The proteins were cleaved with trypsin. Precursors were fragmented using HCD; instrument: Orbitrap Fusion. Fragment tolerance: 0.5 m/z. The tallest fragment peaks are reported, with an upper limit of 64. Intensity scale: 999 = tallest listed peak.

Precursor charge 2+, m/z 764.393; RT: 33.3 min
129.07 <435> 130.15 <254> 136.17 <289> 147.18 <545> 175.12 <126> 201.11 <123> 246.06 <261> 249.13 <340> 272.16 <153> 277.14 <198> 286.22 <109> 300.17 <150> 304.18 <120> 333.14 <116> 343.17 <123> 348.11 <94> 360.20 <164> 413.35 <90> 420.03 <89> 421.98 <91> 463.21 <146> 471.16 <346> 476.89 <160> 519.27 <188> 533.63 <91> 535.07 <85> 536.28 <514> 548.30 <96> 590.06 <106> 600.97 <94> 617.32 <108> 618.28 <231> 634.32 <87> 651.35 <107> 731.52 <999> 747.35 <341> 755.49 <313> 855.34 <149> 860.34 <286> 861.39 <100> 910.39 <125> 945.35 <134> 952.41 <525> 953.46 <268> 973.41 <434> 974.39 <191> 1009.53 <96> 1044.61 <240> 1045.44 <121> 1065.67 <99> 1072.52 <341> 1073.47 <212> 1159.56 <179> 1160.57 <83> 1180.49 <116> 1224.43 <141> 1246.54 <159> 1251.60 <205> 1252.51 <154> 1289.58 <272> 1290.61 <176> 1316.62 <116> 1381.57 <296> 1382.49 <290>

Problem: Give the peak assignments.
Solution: 147.18 = y1 +K; 952.41 = y8; 476.89 = y8(2+); 1065.67 = y9 +L; 1180.49 = y10 +D; 1251.60 = y11 +A; 277.14 = b2 +YL; 348.11 = b3 +A; 463.21 = b4 +D; 1381.57 = b12; 129.07 = y1-18; 249.13 = a2; 548.30 = a5; 855.34 = y7 or b8-18; 755.49 = precursor-18(2+); 953.46 = y8 iso1; 1252.51 = y11 iso1; 1382.49 = b12 iso1

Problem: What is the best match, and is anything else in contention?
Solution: YLADLPTVQDHQK
Match confidence: 0.99

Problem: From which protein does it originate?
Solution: Centrosomal protein 85kDa S homeolog (cep85.S, A0A8J0Q356), residues 419 to 431; number of other genes with the same peptide: 1.

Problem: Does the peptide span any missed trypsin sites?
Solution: Missed cleavages: none.